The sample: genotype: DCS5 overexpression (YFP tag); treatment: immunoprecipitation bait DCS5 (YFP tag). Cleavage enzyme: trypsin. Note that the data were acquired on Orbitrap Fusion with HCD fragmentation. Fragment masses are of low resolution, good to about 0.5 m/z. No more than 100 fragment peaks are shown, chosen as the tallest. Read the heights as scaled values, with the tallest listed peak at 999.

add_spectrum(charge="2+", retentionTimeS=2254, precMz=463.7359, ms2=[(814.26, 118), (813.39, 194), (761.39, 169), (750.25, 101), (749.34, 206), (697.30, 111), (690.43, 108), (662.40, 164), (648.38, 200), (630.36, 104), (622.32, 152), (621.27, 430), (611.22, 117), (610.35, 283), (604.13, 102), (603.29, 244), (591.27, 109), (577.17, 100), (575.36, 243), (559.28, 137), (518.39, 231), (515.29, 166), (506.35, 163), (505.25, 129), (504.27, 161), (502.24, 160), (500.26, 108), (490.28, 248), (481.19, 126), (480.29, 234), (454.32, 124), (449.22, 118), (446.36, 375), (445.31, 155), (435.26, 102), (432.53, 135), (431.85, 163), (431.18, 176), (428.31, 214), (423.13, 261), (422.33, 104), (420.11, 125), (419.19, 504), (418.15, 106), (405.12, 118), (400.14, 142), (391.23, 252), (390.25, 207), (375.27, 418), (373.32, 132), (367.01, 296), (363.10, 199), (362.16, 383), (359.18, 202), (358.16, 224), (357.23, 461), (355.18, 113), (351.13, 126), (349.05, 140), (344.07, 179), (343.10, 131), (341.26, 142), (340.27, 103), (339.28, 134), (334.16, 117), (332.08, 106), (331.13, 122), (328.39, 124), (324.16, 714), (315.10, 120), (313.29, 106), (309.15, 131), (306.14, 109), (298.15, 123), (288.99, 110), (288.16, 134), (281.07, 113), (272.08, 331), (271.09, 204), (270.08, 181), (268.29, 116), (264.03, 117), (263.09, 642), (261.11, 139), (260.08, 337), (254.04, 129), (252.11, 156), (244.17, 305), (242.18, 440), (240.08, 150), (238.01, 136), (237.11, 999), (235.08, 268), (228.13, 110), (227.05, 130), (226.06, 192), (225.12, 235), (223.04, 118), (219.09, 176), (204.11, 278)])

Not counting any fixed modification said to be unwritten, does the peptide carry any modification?
Yes. The peptide carries the following: oxidation on M8.

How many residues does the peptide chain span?
Residues: 8.

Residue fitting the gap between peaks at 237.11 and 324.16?
The distance between the peaks is 87.05, which fits the residue mass of serine (S), 87.03.

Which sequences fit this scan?
#1 LKDFVSAM[Oxidation] (prob. 0.99)

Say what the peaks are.
219.09,y2-H2O
225.12,b2-NH3
237.11,y2
242.18,b2
306.14,y3-H2O
324.16,y3
357.23,b3
423.13,y4
504.27,b4
603.29,b5
604.13,b5 iso1
690.43,b6
761.39,b7
813.39,y7
814.26,y7 iso1